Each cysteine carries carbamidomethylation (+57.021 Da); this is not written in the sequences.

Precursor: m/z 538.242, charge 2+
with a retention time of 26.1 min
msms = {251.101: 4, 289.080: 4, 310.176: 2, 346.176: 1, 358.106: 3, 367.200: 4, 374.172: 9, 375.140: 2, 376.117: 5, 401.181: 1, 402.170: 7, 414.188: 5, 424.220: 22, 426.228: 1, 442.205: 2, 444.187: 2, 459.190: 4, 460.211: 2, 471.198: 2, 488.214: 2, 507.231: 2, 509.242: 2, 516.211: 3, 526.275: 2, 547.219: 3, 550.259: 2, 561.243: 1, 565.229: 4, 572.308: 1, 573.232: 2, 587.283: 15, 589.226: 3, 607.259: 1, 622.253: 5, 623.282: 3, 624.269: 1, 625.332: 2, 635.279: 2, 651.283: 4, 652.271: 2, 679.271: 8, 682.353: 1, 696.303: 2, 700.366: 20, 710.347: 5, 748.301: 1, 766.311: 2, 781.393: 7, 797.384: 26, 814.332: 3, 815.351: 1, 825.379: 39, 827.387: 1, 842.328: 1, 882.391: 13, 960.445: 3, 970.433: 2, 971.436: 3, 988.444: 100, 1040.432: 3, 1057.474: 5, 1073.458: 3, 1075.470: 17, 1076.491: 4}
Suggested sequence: N(-nh3)YDLYGGYK
How sure: 75%
Labelled peaks: [(797.384, "y7-H2O"), (424.220, "y4"), (700.366, "y6"), (587.283, "y5"), (376.117, "b3"), (367.200, "y3"), (358.106, "b3-H2O"), (960.445, "y8-H2O"), (310.176, "y2"), (652.271, "b5"), (766.311, "b7"), (748.301, "b7-H2O"), (624.269, "a5")]

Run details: The sample comes from Flavobacterium johnsoniae. The digest was prepared with trypsin. The spectra were recorded on timsTOF Pro.